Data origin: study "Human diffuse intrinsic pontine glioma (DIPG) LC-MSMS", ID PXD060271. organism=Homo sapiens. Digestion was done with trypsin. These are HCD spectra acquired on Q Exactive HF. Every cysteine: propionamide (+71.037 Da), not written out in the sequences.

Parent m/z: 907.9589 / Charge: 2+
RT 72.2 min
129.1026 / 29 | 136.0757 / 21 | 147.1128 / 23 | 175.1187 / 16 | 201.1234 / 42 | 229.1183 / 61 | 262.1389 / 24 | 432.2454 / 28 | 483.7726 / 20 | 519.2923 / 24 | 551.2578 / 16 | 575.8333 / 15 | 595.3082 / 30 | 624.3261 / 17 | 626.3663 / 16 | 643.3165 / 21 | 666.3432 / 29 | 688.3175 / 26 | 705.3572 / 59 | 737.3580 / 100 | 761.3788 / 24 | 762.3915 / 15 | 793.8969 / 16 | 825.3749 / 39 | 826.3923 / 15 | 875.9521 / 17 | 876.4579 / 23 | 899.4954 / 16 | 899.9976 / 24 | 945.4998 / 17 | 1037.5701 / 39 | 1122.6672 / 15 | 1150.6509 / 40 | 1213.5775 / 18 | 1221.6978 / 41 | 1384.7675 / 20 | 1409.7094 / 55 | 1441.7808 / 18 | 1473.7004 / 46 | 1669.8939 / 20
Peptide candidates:
* DLLPYGFAIHHAGM(+15.99)TR (prob. 90%)
Molecular formula: C82H123N23O22S
Calculated mass: 1813.8934 Da
Explained intensity: 52%
Bonds covered: 7 of 15
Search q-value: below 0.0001
From protein: U5 small nuclear ribonucleoprotein 200 kDa helicase (SNRNP200, O75643)
Organism: Homo sapiens
What each peak is:
129.1026 / 29 ? | 136.0757 / 21 immonium Y | 147.1128 / 23 ? | 175.1187 / 16 y1 | 201.1234 / 42 a2 | 229.1183 / 61 b2 | 262.1389 / 24 ? | 432.2454 / 28 ? | 483.7726 / 20 ? | 519.2923 / 24 ? | 551.2578 / 16 y5 | 575.8333 / 15 ? | 595.3082 / 30 ? | 624.3261 / 17 ? | 626.3663 / 16 ? | 643.3165 / 21 ? | 666.3432 / 29 ? | 688.3175 / 26 y6 | 705.3572 / 59 y13-64^2 | 737.3580 / 100 y13^2 | 761.3788 / 24 y7-64 | 762.3915 / 15 ? | 793.8969 / 16 y14^2 | 825.3749 / 39 y7 | 826.3923 / 15 ? | 875.9521 / 17 prec-64^2 | 876.4579 / 23 prec-64^2 13C | 899.4954 / 16 ? | 899.9976 / 24 ? | 945.4998 / 17 y9-64 | 1037.5701 / 39 ? | 1122.6672 / 15 ? | 1150.6509 / 40 ? | 1213.5775 / 18 y11 | 1221.6978 / 41 ? | 1384.7675 / 20 ? | 1409.7094 / 55 y13-64 | 1441.7808 / 18 ? | 1473.7004 / 46 y13 | 1669.8939 / 20 ?